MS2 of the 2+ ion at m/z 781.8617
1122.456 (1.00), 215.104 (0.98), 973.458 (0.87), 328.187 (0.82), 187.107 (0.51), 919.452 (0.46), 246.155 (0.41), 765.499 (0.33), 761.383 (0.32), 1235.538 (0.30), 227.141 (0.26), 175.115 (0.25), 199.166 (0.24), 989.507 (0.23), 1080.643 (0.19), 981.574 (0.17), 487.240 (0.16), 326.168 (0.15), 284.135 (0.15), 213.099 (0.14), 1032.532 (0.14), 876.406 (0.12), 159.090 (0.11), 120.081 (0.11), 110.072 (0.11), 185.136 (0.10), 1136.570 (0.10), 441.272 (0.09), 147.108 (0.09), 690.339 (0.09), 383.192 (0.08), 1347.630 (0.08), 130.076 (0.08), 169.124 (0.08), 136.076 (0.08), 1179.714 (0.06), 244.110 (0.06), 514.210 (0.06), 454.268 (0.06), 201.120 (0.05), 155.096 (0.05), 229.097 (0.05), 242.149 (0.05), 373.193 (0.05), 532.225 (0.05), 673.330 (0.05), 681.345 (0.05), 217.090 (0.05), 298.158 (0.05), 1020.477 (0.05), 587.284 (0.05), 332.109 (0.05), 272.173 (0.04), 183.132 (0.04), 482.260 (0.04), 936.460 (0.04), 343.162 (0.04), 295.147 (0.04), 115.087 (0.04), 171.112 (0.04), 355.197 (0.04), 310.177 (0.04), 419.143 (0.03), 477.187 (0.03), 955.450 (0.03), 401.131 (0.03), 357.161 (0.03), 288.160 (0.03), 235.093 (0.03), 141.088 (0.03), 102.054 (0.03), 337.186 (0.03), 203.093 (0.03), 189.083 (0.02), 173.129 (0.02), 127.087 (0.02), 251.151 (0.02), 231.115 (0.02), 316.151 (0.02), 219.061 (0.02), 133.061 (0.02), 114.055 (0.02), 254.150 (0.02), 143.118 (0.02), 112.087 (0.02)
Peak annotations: 246.16 y2, 690.34 y6, 761.38 y7, 876.41 y8, 973.46 y9, 487.24 y9^2, 1122.46 y10, 1235.54 y11, 215.10 b2, 328.19 b3, 441.27 b4, 955.45 y9-H2O, 310.18 b3-H2O, 187.11 a2, 102.05 imm(E), 112.09 imm(R-NH3)
Peptide: DVLIC[Methylthio]PDASLEDAR
Match confidence: secure
Other contenders: none in contention
Mods: methylthio (MMTS) blocking on C5; Precursor mass error: -1.8 ppm; Cleavages seen: 8 of 13; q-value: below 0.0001
Likely co-fragmented peptide: SEDSLIPEEEFLR [z=2] - 332.11 b3, 419.14 b4, 532.23 b5, 919.45 y7, 1032.53 y8

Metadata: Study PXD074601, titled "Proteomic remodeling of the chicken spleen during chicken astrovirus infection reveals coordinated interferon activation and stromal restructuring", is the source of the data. Material from Gallus gallus was analysed. The study asks how chicken astrovirus infection, linked to white chick syndrome, changes the spleen proteome. Twenty-one-day-old specific-pathogen-free White Leghorn chickens were orally infected with the virus or given PBS, and spleens taken 4 days later were compared by label-free quantitative proteomics and integrated with earlier RNA-seq data. Experimental condition: strain: specific-pathogen-free White Leghorn; material: spleen; time: 4 days post-infection. Digestion: trypsin. Source instrument: Q Exactive.